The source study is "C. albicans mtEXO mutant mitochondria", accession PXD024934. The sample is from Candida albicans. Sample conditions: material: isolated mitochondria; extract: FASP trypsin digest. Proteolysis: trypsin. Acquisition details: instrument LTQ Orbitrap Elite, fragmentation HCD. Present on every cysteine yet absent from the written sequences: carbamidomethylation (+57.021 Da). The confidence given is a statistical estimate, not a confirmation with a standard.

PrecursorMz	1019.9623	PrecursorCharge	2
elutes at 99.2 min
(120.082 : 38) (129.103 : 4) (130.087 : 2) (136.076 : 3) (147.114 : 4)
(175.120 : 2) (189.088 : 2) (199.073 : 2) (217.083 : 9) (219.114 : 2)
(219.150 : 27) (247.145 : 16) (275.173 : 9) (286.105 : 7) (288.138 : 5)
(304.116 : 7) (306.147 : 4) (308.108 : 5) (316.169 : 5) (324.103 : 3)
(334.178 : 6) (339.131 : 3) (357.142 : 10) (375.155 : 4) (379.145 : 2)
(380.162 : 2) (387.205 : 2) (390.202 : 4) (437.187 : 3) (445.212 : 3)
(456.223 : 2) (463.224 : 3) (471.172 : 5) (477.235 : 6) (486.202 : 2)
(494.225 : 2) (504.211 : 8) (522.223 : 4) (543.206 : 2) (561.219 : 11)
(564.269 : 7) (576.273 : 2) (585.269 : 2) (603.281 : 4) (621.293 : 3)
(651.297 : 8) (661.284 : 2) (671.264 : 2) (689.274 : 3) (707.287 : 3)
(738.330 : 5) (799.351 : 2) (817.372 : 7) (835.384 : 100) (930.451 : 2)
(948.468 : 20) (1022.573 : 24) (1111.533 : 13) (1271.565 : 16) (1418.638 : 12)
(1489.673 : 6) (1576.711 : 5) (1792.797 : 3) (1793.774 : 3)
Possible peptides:
  FVSESAFCYLPSSSSN[Deamidated]GAK - confident, 99%
Formula: C89H131N21O32S; Calculated mass: 2037.8990 Da; Matched intensity: 83%; Protein's organism: Candida albicans
Matched peaks: y1 +K 147.114; y3 +GA 275.173; y4 +N[Deamidated] 390.202; y5 +S 477.235; y6 +S 564.269; y7 +S 651.297; y8 +S 738.330; y9 +P 835.384; y10 +L 948.468; y11 +Y 1111.533; y12 +C 1271.565; y13 +F 1418.638; y14 +A 1489.673; y15 +S 1576.711; y17 +SE 1792.797; b2 +FV 247.145; b3 +S 334.178; b4 +E 463.224; b6 +SA 621.293; y1-H2O 129.103; y1-NH3 130.087; y9-H2O 817.372; y10-H2O 930.451; b3-H2O 316.169; b4-H2O 445.212; b6-H2O 603.281; a2 219.150; SE-CO internal 189.088; SE-H2O internal 199.073; SE internal 217.083; AF internal 219.114; SES-H2O internal 286.105; SAF-H2O internal 288.138; SES internal 304.116; SAF internal 306.147; FC internal 308.108; CY internal 324.103; SESA internal 375.155; AFC internal 379.145; CYL internal 437.187; FCY internal 471.172; PSSSSN[Deamidated] internal 561.219; imm(F) 120.082; imm(Y) 136.076